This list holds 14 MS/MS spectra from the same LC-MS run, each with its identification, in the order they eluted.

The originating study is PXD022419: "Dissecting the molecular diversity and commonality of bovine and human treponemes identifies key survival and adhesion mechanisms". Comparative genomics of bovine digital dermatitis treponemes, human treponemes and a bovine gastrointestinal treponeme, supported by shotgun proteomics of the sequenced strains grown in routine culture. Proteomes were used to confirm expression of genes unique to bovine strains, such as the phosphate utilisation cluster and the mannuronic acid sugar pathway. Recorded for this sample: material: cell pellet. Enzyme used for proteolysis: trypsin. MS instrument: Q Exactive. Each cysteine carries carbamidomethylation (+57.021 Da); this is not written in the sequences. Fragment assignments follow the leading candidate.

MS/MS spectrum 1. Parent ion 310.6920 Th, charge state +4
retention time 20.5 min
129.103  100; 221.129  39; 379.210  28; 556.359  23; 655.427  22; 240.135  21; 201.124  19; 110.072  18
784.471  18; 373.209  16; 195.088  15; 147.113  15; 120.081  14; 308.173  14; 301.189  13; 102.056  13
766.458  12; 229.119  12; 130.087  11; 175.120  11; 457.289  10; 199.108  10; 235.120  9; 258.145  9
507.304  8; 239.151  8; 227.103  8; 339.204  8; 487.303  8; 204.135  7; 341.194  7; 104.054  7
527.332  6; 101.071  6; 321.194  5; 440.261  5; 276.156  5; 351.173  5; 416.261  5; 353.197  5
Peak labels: 147.11 -> y1, 204.14 -> y2, 301.19 -> y3, 457.29 -> y4, 556.36 -> y5, 655.43 -> y6, 784.47 -> y7, 229.12 -> b2, 129.10 -> y1-18, 130.09 -> y1-17, 440.26 -> y4-17, 766.46 -> y7-18, 339.20 -> b3-18, 201.12 -> a2, 102.06 -> Imm-E
Call: VEKVEVVRPGK (confident)

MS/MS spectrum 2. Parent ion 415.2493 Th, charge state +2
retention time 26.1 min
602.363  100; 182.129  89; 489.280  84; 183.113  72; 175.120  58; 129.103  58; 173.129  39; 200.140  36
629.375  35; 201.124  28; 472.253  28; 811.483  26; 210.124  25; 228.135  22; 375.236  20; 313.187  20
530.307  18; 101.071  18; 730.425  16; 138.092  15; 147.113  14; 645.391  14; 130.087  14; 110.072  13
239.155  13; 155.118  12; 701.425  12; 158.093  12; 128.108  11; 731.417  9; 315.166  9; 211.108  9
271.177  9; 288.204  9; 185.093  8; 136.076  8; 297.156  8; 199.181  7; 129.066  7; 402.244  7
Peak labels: 175.12 -> y1, 288.20 -> y2, 375.24 -> y3, 489.28 -> y4, 602.36 -> y5, 228.14 -> b2, 158.09 -> y1-17, 271.18 -> y2-17, 472.25 -> y4-17, 210.12 -> b2-18, 211.11 -> b2-17, 101.07 -> a1, 200.14 -> a2, 173.13 -> internal-SI-28, 183.11 -> internal-SI-18, 201.12 -> internal-SI, 297.16 -> internal-INS-18, 315.17 -> internal-INS
Call: QVINSIR (confident)

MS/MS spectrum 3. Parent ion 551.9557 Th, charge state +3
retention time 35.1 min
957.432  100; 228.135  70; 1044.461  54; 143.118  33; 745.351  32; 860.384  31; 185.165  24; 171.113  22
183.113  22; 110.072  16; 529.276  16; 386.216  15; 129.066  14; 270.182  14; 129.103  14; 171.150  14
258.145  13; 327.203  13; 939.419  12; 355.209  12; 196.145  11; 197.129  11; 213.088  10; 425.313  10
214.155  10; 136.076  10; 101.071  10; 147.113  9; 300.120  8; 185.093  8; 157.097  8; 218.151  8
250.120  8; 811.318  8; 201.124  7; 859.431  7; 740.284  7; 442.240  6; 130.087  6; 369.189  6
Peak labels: 147.11 -> y1, 218.15 -> y2, 355.21 -> y3, 442.24 -> y4, 529.28 -> y5, 745.35 -> y7, 860.38 -> y8, 957.43 -> y9, 1044.46 -> y10, 129.07 -> b2, 228.14 -> b3, 327.20 -> b4, 129.10 -> y1-18, 130.09 -> y1-17, 201.12 -> y2-17, 939.42 -> y9-18, 101.07 -> a2, 143.12 -> internal-AV-28, 157.10 -> internal-SP-28, 171.11 -> internal-AV, 185.09 -> internal-SP, 213.09 -> internal-PD, 258.15 -> internal-GIS, 270.18 -> internal-AVV, 300.12 -> internal-SPD, 110.07 -> Imm-H
Call: GAVVIGISPDSESSHAK (confident)

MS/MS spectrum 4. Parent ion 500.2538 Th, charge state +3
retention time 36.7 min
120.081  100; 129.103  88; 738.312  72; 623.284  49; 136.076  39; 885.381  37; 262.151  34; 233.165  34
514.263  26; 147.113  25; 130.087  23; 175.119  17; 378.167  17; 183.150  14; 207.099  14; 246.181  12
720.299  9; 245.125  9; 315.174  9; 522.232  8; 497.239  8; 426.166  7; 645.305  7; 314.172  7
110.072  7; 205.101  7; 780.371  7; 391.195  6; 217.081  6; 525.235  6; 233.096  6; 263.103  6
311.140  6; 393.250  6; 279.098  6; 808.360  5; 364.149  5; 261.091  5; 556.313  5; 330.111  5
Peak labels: 147.11 -> y1, 246.18 -> y2, 514.26 -> b4, 645.31 -> b5, 808.36 -> b6, 129.10 -> y1-18, 130.09 -> y1-17, 497.24 -> b4-17, 780.37 -> a6, 136.08 -> Imm-Y
Call: ERLDMYKEMGVK (probable)
Further peaks fit a co-eluting peptide: IFDTMESR/2 at m/z 499.74, with 175.12 -> y1, 262.15 -> y2, 391.20 -> y3, 522.23 -> y4, 623.28 -> y5, 738.31 -> y6, 885.38 -> y7

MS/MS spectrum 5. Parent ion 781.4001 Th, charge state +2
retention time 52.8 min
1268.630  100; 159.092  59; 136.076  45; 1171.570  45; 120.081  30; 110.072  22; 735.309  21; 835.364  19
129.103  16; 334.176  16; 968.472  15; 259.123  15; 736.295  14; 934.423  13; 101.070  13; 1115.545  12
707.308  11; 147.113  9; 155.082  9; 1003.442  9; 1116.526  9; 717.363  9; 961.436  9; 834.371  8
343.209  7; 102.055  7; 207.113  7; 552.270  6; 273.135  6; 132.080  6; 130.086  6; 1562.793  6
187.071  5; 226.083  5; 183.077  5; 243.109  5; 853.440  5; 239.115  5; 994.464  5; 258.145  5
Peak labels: 147.11 -> y1, 853.44 -> y7, 968.47 -> y8, 1115.55 -> y9, 334.18 -> b3, 129.10 -> y1-18, 130.09 -> y1-17, 102.06 -> Imm-E, 120.08 -> Imm-F, 136.08 -> Imm-Y
Call: IGYLFDTSEFNKK (probable)

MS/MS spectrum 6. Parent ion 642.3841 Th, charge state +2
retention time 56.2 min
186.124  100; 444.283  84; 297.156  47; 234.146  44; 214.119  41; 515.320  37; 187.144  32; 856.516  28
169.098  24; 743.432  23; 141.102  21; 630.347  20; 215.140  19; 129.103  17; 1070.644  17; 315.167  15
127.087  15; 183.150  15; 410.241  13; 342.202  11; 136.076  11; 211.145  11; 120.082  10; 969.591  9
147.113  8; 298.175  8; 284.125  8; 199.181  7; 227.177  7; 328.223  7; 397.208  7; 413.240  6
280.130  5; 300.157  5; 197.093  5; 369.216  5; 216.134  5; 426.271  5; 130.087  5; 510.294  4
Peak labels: 147.11 -> y1, 234.15 -> y2, 444.28 -> y4, 515.32 -> y5, 630.35 -> y6, 743.43 -> y7, 856.52 -> y8, 969.59 -> y9, 1070.64 -> y10, 214.12 -> b2, 315.17 -> b3, 129.10 -> y1-18, 130.09 -> y1-17, 216.13 -> y2-18, 426.27 -> y4-18, 197.09 -> b2-17, 297.16 -> b3-18, 410.24 -> b4-18, 186.12 -> a2, 141.10 -> internal-AP-28, 169.10 -> internal-AP, 183.15 -> internal-PI-28, 187.14 -> internal-TI-28, 199.18 -> internal-IL-28, 211.15 -> internal-PI, 215.14 -> internal-TI, 227.18 -> internal-IL, 284.13 -> internal-DAP, 298.18 -> internal-PIS, 300.16 -> internal-LDA, 328.22 -> internal-TIL, 342.20 -> internal-LLD, 369.22 -> internal-APIS, 397.21 -> internal-LDAP, 413.24 -> internal-LLDA
Call: NVTILLDAPISK (confident)

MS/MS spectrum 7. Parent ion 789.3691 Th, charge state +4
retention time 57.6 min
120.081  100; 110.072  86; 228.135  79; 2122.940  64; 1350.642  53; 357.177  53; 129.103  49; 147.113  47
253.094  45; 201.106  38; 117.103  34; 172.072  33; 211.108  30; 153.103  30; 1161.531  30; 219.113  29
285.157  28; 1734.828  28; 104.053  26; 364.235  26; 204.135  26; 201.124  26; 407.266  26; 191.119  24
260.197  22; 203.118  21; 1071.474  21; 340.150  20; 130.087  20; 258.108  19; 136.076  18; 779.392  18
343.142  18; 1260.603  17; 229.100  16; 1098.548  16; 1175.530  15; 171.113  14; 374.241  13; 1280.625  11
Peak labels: 147.11 -> y1, 204.14 -> y2, 374.24 -> y4, 779.39 -> y7, 1280.63 -> y12, 1734.83 -> y16, 1175.53 -> y22(2+), 228.14 -> b2, 357.18 -> b3, 129.10 -> y1-18, 130.09 -> y1-17, 211.11 -> b2-17, 340.15 -> b3-17, 171.11 -> internal-VA, 191.12 -> internal-AF-28, 201.11 -> internal-MP-28, 219.11 -> internal-AF, 229.10 -> internal-MP, 258.11 -> internal-QE, 343.14 -> internal-PMN, 104.05 -> Imm-M, 110.07 -> Imm-H, 120.08 -> Imm-F, 136.08 -> Imm-Y
Call: VQEVAFMPMNASDGPHYGANMKFEEGLGK (probable)
Further peaks fit a co-eluting peptide: IIHDMGCPFVFIK/2 at m/z 788.90, with 260.20 -> y2, 364.24 -> b3, 407.27 -> y3, 1071.47 -> b9, 1098.55 -> y9, 1350.64 -> y11

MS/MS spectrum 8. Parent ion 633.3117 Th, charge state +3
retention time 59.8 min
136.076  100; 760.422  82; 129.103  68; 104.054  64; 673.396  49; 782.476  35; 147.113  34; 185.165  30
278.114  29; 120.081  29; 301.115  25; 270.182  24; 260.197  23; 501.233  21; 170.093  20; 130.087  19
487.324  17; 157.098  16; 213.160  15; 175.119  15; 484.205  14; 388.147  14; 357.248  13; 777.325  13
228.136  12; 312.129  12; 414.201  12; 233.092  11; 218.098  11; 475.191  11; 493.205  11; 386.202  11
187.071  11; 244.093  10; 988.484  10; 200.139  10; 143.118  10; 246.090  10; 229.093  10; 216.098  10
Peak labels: 147.11 -> y1, 260.20 -> y2, 487.32 -> y4, 760.42 -> y7, 278.11 -> b2, 493.21 -> b4, 129.10 -> y1-18, 130.09 -> y1-17, 988.48 -> y9-17, 475.19 -> b4-18, 777.33 -> b7-17, 157.10 -> internal-GV, 187.07 -> internal-GE, 200.14 -> internal-NL-28, 216.10 -> internal-NT, 218.10 -> internal-NM-28, 228.14 -> internal-NL, 229.09 -> internal-NN, 244.09 -> internal-EN, 246.09 -> internal-NM, 301.12 -> internal-GEN, 388.15 -> internal-SGEN, 414.20 -> internal-GENL, 104.05 -> Imm-M, 136.08 -> Imm-Y
Call: YNNTLMGVNMSGENLLK (probable)

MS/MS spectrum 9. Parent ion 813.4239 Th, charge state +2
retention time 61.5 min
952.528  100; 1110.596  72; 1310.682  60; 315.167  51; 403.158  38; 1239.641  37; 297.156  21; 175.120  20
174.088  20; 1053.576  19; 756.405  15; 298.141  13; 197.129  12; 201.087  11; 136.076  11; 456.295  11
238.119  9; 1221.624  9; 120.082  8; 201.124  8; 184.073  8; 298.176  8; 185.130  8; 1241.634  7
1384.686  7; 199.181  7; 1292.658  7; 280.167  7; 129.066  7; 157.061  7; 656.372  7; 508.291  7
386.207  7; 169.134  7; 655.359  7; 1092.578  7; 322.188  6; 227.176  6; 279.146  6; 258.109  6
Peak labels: 175.12 -> y1, 322.19 -> y2, 508.29 -> y4, 655.36 -> y5, 756.41 -> y6, 952.53 -> y8, 1053.58 -> y9, 1110.60 -> y10, 1239.64 -> y11, 1310.68 -> y12, 315.17 -> b3, 386.21 -> b4, 1092.58 -> y10-18, 1221.62 -> y11-18, 1292.66 -> y12-18, 184.07 -> b2-18, 297.16 -> b3-18, 298.14 -> b3-17, 174.09 -> a2, 169.13 -> internal-PV-28, 185.13 -> internal-LA, 197.13 -> internal-PV, 201.09 -> internal-AE, 201.12 -> internal-SL, 258.11 -> internal-AEG, 280.17 -> internal-TPV-18, 298.18 -> internal-TPV, 120.08 -> Imm-F
Call: NSLAEGTPVTFSVFR isolated at M+1 (probable)

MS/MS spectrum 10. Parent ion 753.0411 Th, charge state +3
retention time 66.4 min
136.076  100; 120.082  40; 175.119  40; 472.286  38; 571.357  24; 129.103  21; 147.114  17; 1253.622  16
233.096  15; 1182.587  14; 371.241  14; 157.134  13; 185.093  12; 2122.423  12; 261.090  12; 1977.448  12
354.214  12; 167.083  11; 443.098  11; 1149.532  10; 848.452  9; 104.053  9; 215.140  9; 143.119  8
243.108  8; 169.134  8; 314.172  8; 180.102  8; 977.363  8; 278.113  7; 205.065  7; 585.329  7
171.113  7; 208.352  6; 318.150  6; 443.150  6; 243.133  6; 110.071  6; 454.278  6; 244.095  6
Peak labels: 175.12 -> y1, 371.24 -> y3, 472.29 -> y4, 571.36 -> y5, 848.45 -> y7, 1182.59 -> y10, 1253.62 -> y11, 261.09 -> b2, 354.21 -> y3-17, 454.28 -> y4-18, 233.10 -> a2, 143.12 -> internal-GI-28, 171.11 -> internal-GI, 205.07 -> internal-M(ox)G, 215.14 -> internal-IE-28, 243.11 -> internal-AGN, 243.13 -> internal-IE, 278.11 -> internal-NY, 314.17 -> internal-IEA, 318.15 -> internal-IM(ox)G, 104.05 -> Imm-M, 136.08 -> Imm-Y
Call: EMIEAIM(ox)GIAGNYNYVTPVR (probable)

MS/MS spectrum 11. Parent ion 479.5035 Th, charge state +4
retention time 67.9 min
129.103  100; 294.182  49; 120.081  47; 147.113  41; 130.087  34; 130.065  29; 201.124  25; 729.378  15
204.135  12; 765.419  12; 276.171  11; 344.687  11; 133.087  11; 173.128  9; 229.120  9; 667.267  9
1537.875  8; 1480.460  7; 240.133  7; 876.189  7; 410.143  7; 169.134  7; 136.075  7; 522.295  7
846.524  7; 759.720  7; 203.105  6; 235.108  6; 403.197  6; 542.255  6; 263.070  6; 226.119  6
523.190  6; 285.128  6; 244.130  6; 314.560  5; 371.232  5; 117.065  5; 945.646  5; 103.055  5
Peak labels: 147.11 -> y1, 294.18 -> y2, 522.30 -> y4, 765.42 -> y6, 263.07 -> b2, 410.14 -> b3, 667.27 -> b5, 129.10 -> y1-18, 130.09 -> y1-17, 276.17 -> y2-18, 371.23 -> internal-KEL, 120.08 -> Imm-F
Call: M(ox)DFKELIGSLDKLDFK (probable)

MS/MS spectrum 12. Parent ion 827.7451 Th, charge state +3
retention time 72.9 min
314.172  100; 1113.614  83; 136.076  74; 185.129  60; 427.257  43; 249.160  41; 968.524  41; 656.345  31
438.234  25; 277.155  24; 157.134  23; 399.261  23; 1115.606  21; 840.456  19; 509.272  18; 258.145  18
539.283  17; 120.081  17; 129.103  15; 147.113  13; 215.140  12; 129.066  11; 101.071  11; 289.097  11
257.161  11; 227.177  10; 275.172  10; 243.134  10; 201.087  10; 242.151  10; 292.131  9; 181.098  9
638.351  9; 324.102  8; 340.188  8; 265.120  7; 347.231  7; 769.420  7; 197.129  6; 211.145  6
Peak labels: 147.11 -> y1, 275.17 -> y2, 438.23 -> y3, 509.27 -> y4, 656.35 -> y5, 769.42 -> y6, 840.46 -> y7, 968.52 -> y9, 277.16 -> b2, 129.10 -> y1-18, 257.16 -> y2-18, 258.15 -> y2-17, 249.16 -> a2, 242.15 -> internal-GAL, 101.07 -> Imm-Q, 120.08 -> Imm-F, 136.08 -> Imm-Y
Call: IYTSEYCQLNGALGAALFAYQK (probable)
Further peaks fit a co-eluting peptide: LAEIIPIEQAVESLK/2 at m/z 826.98, with 185.13 -> b2, 314.17 -> b3, 347.23 -> y3, 427.26 -> b4, 1113.61 -> y10

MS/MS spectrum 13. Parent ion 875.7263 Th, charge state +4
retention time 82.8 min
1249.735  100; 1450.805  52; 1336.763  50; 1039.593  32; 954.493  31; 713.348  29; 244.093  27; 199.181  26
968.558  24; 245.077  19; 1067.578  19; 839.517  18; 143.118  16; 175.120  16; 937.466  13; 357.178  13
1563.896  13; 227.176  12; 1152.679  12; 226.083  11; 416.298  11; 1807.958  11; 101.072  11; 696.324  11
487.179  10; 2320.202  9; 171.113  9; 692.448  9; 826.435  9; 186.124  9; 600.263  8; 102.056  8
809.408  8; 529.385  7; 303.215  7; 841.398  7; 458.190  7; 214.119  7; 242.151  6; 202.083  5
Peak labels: 175.12 -> y1, 303.22 -> y2, 416.30 -> y3, 529.39 -> y4, 692.45 -> y5, 839.52 -> y6, 968.56 -> y7, 1039.59 -> y8, 1152.68 -> y9, 1249.74 -> y10, 1336.76 -> y11, 1450.81 -> y12, 1563.90 -> y13, 2320.20 -> y20, 227.18 -> b2, 713.35 -> b6, 826.44 -> b7, 954.49 -> b8, 1067.58 -> b9, 1807.96 -> b16, 696.32 -> b6-17, 809.41 -> b7-17, 937.47 -> b8-17, 199.18 -> a2, 143.12 -> internal-LG-28, 171.11 -> internal-LG, 186.12 -> internal-NV-28, 202.08 -> internal-NS, 214.12 -> internal-NV, 226.08 -> internal-NE-18, 242.15 -> internal-IQ, 244.09 -> internal-NE, 245.08 -> internal-DE, 357.18 -> internal-INE, 458.19 -> internal-ENVD, 487.18 -> internal-NENE, 101.07 -> Imm-Q, 102.06 -> Imm-E
Call: IINENEIQLLGIENVDELNSPLAEFYILKR (confident)

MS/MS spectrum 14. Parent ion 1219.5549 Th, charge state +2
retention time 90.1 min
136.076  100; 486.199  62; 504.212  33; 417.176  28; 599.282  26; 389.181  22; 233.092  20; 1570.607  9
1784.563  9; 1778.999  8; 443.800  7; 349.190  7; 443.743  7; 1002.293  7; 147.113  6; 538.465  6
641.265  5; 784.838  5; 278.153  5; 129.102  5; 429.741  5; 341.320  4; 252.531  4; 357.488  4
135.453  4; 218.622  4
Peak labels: 147.11 -> y1, 278.15 -> y2, 349.19 -> y3, 417.18 -> b4, 504.21 -> b5, 129.10 -> y1-18, 486.20 -> b5-18, 599.28 -> b6-18, 389.18 -> a4, 136.08 -> Imm-Y
Call: (pyro)-QAAYSLISSYLENNEMYEAMK (probable)